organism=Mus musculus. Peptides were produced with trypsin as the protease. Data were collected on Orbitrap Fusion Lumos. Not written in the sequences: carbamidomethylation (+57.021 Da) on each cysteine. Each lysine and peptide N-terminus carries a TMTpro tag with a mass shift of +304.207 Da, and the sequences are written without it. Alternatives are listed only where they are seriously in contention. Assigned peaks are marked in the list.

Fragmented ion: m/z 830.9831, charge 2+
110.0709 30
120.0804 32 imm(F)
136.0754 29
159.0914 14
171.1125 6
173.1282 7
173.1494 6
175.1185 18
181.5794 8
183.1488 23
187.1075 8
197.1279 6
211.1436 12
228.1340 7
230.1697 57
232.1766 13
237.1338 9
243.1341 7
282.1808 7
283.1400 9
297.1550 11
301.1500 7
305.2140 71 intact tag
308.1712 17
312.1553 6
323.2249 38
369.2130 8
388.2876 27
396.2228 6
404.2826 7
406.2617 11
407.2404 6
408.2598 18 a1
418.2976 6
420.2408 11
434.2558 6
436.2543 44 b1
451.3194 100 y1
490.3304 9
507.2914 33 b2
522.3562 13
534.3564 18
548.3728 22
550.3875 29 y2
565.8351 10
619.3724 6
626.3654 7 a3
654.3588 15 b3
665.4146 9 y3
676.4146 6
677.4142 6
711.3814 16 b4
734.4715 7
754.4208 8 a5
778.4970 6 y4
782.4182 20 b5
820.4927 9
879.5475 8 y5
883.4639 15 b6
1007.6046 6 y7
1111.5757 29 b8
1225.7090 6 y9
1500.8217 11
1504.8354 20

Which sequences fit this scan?
MAFGATLDVK
Match confidence: 99%

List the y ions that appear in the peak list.
y1, y2, y3, y4, y5, y7 and y9.

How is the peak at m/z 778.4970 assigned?
You are looking at y4 at m/z 778.4970, which corresponds to the last 4 residues (LDVK), charge 1+.